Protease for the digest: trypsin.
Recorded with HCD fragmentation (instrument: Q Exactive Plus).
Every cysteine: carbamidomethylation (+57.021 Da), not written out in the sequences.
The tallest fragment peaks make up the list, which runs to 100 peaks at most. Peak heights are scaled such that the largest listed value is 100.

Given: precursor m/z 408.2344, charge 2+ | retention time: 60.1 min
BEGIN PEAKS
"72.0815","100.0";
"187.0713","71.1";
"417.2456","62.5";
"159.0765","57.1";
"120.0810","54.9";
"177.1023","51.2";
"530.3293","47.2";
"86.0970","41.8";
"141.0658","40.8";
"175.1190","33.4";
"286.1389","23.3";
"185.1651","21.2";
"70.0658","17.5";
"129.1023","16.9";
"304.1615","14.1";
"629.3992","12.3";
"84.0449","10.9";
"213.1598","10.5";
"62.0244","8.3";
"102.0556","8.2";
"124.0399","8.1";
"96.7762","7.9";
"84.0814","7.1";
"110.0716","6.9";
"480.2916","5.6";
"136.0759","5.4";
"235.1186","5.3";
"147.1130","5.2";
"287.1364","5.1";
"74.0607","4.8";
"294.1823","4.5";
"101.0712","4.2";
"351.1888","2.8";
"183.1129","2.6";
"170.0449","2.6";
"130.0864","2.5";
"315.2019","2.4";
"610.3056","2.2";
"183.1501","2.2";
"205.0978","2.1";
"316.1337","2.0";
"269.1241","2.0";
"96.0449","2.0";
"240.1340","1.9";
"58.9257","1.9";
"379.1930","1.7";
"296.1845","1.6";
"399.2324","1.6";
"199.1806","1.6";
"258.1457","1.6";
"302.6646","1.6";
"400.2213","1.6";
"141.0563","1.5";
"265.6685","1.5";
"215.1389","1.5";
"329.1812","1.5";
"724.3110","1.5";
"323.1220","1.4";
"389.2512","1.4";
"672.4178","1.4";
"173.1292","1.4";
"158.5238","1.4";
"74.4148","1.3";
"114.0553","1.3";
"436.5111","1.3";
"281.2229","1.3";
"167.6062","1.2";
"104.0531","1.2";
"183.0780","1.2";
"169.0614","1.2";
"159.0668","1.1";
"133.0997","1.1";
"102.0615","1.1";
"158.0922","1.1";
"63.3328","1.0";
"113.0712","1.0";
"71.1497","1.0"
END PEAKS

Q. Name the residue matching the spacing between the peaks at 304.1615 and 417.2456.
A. The spacing comes out at 113.0841. That corresponds to leucine or isoleucine (L/I), residue mass 113.0841.

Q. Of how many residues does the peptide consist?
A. Length: 7 residues.

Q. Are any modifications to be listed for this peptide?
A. Nope.

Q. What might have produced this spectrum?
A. GEVLLER
Certainty: almost certain
Other candidates: none

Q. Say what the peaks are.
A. Imm-V (72.08); Imm-E-18 (84.04); Imm-L/I (86.10); Imm-E (102.06); y1-17 (158.09); a2 (159.08); b2-18 (169.06); y1 (175.12); internal-VL-28 (185.17); b2 (187.07); internal-VL (213.16); a3 (258.15); y4^2 (265.67); b3 (286.14); y2-17 (287.14); y2 (304.16); y5^2 (315.20); parent-18^2 (399.23); y3-17 (400.22); y3 (417.25); y4 (530.33); y5 (629.40)

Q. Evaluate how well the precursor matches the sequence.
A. The theoretical value, m/z 408.2347, yields a relative error of -0.8 ppm.

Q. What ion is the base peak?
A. That's Imm-V at m/z 72.0815, in other words the immonium ion of valine.

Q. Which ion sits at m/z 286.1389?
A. At m/z 286.1389 the ion is b3, which denotes the first 3 residues (GEV), charge 1+.